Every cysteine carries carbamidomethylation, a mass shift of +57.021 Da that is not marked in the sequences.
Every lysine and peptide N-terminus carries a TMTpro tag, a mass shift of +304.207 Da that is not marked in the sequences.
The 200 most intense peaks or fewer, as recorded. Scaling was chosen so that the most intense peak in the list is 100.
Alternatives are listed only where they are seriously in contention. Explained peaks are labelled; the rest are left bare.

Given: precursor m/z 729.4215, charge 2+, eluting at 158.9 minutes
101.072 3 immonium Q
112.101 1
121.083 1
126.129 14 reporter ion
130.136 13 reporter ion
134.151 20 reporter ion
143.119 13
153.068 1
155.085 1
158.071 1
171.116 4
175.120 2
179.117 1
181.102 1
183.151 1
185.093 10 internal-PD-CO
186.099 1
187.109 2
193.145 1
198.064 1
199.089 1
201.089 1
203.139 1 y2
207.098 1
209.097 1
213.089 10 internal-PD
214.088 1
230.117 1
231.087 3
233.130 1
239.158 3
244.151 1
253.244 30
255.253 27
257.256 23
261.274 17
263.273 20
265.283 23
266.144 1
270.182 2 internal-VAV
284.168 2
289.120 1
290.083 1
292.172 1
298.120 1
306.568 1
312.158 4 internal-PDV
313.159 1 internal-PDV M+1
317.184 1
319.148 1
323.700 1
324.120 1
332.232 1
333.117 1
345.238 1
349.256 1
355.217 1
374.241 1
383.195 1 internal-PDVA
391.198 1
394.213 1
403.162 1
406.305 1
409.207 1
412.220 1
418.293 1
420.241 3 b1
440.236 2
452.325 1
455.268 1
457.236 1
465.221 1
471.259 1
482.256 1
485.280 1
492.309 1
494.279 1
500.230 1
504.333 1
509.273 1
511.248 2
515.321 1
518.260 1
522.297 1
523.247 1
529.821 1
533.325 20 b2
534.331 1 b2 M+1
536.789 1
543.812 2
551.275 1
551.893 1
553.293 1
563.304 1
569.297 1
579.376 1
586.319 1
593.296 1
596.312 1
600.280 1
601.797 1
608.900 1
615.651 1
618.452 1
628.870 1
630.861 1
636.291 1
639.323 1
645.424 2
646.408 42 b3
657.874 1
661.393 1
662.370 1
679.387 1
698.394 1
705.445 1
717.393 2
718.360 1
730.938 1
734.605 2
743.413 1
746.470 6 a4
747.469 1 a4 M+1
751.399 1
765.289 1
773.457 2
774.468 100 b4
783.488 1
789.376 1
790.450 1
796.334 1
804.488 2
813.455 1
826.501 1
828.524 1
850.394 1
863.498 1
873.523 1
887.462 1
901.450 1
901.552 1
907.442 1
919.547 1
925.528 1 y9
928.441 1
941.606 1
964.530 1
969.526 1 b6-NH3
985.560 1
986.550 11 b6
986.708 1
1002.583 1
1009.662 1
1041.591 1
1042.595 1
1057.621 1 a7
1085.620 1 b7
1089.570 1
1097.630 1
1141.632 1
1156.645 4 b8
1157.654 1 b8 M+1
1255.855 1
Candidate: DLLQPDVAVAL
How sure: favoured, 75%
Could also be: none

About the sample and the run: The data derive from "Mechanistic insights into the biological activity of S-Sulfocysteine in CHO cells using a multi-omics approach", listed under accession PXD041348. Sample: Cricetulus griseus. Conditions of this sample: run type: fraction series; strain: CHO-K1 GS; material: cells; extract: tryptic peptides, high pH reversed-phase fraction; fraction: fraction 2. Proteolytic enzyme: trypsin. Recorded on timsTOF Pro.